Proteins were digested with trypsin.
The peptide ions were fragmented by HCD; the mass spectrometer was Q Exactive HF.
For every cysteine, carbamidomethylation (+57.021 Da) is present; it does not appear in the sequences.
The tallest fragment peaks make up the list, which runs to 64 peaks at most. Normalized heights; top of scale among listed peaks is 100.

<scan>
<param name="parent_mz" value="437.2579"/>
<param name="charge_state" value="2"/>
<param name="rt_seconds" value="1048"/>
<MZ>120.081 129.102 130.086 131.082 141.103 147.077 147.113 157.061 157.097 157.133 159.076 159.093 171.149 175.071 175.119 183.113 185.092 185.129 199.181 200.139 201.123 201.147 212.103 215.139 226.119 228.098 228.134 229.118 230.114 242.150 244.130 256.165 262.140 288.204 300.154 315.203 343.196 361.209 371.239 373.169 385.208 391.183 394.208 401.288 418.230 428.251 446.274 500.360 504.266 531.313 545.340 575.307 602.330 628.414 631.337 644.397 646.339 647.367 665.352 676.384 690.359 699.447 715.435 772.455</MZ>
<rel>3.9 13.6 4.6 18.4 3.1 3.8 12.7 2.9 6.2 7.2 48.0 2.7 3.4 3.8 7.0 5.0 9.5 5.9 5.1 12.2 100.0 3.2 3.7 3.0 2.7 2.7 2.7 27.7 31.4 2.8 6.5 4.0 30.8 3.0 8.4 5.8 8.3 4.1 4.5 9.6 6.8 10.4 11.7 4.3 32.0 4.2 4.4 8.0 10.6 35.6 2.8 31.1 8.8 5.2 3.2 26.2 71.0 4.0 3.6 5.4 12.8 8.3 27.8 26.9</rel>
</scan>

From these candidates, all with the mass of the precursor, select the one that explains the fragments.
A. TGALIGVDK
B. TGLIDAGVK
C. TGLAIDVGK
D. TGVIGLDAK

Best fit: A
b and y ions matched to peaks: 11 for A, 4 for B, 7 for C and 5 for D.

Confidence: 0.99
Peak labels:
- 147.113: y1
- 262.140: y2
- 361.209: y3
- 418.230: y4
- 531.313: y5
- 644.397: y6
- 715.435: y7
- 772.455: y8
- 159.076: b2
- 230.114: b3
- 343.196: b4
- 129.102: y1-18
- 130.086: y1-17
- 244.130: y2-18
- 212.103: b3-18
- 131.082: a2
- 315.203: a4
- 428.251: precursor-18(2+)
- 242.150: internal GAL
- 385.208: internal IGVD